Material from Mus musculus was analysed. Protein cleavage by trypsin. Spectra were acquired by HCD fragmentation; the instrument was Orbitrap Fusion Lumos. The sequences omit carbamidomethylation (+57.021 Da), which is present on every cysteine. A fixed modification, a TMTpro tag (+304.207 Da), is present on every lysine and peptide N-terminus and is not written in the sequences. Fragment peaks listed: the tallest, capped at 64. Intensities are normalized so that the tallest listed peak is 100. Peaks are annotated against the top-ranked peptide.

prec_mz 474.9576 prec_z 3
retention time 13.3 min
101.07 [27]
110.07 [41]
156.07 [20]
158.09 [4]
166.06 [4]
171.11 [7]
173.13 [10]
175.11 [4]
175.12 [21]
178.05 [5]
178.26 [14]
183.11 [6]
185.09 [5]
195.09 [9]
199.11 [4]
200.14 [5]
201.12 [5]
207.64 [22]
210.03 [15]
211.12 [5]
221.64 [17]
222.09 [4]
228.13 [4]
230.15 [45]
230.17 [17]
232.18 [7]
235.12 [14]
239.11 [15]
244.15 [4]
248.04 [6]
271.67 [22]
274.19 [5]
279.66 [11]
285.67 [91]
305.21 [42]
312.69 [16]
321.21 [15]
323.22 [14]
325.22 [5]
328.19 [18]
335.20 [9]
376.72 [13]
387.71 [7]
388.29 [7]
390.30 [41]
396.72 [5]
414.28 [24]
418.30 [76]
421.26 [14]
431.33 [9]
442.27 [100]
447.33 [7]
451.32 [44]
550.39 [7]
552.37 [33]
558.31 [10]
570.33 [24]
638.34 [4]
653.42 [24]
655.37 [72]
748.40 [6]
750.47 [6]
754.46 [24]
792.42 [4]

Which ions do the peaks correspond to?
451.32 (y1 +K); 552.37 (y2 +T); 653.42 (y3 +T); 754.46 (y4 +T); 442.27 (b1 +H); 221.64 (b1++); 570.33 (b2 +Q); 285.67 (b2++); 335.20 (b3++ +V); 376.72 (b4-H2O++); 414.28 (a1); 101.07 (immonium Q); 110.07 (immonium H); 305.21 (tag ion)

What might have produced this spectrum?
  HQVTTTK [high, 99%]

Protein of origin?
Titin (Ttn, A2ASS6), residues 34396 to 34402.

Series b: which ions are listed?
b1, b2 and b3.

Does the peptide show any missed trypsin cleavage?
It has none.

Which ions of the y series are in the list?
y1, y2, y3 and y4.